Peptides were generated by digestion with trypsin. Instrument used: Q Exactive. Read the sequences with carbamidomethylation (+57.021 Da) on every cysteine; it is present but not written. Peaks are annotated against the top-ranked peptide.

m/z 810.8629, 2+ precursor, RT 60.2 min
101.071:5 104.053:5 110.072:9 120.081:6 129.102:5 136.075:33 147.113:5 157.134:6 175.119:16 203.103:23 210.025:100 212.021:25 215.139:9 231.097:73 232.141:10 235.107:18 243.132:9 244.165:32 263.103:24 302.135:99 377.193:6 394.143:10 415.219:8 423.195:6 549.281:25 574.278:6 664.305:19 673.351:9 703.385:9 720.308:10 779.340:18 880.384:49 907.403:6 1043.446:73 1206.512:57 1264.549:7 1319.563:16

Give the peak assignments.
y1 at 175.119; y3 at 377.193; y5 at 549.281; y6 at 664.305; y7 at 779.340; y8 at 880.384; y9 at 1043.446; y10 at 1206.512; b2 at 231.097; b3 at 302.135; b4 at 415.219; a2 at 203.103; imm(M) at 104.053; imm(Y) at 136.075

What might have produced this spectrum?
TEALYYTDDTAMAR
ID confidence: 0.99

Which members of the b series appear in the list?
b2, b3 and b4.

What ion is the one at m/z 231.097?
The ion at m/z 231.097 is b2, corresponding to the first 2 residues (TE), charge 1+.